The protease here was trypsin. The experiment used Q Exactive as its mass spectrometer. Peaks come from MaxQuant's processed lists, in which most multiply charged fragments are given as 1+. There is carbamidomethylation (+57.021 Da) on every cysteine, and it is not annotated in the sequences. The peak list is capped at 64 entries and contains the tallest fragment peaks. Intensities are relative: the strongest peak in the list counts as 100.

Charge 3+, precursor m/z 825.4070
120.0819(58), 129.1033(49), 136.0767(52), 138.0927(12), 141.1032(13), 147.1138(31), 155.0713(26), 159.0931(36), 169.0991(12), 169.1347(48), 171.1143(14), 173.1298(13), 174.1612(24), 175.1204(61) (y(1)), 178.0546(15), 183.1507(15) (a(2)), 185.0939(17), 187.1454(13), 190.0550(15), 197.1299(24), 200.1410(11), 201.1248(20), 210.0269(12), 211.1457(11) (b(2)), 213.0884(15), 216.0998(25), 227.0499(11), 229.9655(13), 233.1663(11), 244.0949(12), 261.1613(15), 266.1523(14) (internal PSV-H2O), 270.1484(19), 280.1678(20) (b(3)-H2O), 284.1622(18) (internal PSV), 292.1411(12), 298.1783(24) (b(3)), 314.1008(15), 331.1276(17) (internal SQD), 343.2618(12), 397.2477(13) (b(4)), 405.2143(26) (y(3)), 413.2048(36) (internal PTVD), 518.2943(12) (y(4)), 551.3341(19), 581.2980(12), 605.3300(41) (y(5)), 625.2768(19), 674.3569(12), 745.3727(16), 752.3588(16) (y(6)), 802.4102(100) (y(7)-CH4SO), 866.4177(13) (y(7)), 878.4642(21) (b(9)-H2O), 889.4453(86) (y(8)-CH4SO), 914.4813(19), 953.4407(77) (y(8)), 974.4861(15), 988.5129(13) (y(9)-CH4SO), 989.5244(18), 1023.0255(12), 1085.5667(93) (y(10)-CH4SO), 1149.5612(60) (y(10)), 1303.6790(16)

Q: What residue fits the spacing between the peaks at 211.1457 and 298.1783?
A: The interval measures 87.0326 and matches serine (S), residue mass 87.0320.

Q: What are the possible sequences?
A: LPSVPTVDSVSQDPVSNM[Oxidation]SITER, almost certain

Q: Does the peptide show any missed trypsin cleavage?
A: The peptide contains none.

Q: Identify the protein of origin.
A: Lipopolysaccharide-responsive and beige-like anchor protein (LRBA, P50851), residues 1777 to 1799.

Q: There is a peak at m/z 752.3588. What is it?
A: The m/z 752.3588 peak is y(6), meaning the last 6 residues (MSITER), charge 1+.

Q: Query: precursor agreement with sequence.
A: The error is -0.6 ppm, given a calculated m/z of 825.4075.